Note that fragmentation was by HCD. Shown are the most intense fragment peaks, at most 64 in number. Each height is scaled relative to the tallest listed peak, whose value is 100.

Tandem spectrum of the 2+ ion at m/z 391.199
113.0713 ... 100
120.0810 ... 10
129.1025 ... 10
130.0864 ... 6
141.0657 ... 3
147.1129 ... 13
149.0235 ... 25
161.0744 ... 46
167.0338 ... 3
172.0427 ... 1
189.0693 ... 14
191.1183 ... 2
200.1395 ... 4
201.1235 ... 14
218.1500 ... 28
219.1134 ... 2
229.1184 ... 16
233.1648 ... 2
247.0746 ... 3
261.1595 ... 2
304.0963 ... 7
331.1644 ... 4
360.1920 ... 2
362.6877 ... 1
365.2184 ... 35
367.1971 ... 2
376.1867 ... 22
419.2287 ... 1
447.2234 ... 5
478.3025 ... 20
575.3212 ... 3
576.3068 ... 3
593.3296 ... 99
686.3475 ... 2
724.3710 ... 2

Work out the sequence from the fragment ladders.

The 2+ precursor at m/z 391.199 corresponds to a neutral mass of 780.383 Da.

From a start of water plus a proton (19.018), the y ions read from the C-terminal end:
y1 147.1129: +128.0951 = K
y2 218.1500: +71.0371 = A
y3 365.2184: +147.0684 = F
y4 478.3025: +113.0841 = L/I
y5 593.3296: +115.0271 = D
y6 724.3710: +131.0414 = M
Between the last y ion and the whole peptide (MH+): 57.02 = G

Here is the b series, read from the N-terminus and starting from a proton (1.007):
b2 189.0693: +188.0620 = a gap that may be G + M, or S + T (this step gives no order)
b3 304.0963: +115.0270 = D

The assignment is GMDIFAK, and calculation gives its mass as 780.384 Da. Telling L from I takes more than these masses.

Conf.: secure
Fragment annotation: imm F = 120.0810, y_1-H2O = 129.1025, y_1-NH3 = 130.0864, y_1 = 147.1129, a_2 = 161.0744, b_2 = 189.0693, internal-FA-CO = 191.1183, y_2-H2O = 200.1395, y_2-NH3 = 201.1235, y_2 = 218.1500, internal-FA = 219.1134, internal-DI = 229.1184, internal-IF-CO = 233.1648, internal-MD = 247.0746, internal-IF = 261.1595, b_3 = 304.0963, y_6^2 = 362.6877, y_3 = 365.2184, internal-DIF = 376.1867, internal-DIFA = 447.2234, y_4 = 478.3025, y_5-H2O = 575.3212, y_5-NH3 = 576.3068, y_5 = 593.3296, y_6 = 724.3710